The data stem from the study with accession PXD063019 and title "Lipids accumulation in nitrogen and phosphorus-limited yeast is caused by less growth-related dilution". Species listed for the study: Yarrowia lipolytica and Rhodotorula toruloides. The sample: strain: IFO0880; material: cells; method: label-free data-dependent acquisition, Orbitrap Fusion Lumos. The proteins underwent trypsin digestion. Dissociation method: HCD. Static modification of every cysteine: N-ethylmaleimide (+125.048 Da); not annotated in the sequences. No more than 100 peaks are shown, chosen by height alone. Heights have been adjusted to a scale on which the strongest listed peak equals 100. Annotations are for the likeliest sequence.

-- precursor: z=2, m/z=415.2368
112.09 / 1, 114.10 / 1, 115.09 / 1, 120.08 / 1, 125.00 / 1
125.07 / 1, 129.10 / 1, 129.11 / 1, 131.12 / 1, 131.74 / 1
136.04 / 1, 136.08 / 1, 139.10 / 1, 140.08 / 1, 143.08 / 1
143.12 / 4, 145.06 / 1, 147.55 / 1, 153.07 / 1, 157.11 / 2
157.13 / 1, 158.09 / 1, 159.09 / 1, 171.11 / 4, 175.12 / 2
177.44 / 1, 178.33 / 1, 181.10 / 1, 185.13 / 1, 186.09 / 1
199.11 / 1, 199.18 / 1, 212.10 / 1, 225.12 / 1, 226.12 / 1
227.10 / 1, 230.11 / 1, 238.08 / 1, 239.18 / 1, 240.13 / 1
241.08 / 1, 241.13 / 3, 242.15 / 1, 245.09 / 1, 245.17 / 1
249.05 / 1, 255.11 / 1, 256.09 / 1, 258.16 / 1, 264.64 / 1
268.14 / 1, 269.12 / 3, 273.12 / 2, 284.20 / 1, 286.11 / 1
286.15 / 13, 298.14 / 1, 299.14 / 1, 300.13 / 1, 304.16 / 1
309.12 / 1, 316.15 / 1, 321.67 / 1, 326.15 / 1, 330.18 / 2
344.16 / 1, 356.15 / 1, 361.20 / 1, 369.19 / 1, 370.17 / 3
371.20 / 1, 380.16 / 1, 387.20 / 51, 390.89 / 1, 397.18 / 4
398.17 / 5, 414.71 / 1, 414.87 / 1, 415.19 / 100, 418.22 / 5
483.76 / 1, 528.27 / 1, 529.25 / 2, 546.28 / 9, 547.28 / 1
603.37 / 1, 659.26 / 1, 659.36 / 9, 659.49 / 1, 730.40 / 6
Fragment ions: [(175.12, "y1 +R"), (361.20, "y2 +W"), (418.22, "y3 +G"), (546.28, "y4 +Q"), (659.36, "y5 +I"), (330.18, "y5++"), (730.40, "y6 +A"), (171.11, "b2 +VA"), (284.20, "b3 +I"), (157.11, "y1-H2O"), (158.09, "y1-NH3"), (529.25, "y4-NH3"), (143.12, "a2"), (112.09, "R-NH3 immonium"), (129.11, "R immonium"), (159.09, "W immonium"), (547.28, "y4 iso1")]
Leading candidate: VAIQGWR (confidence 0.99)
Modifications: none; Formula: C38H60N12O9; Bond coverage: 6 of 6; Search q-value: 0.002; Observed mass: 828.459 Da; Peptide ends: one end was not made by the enzyme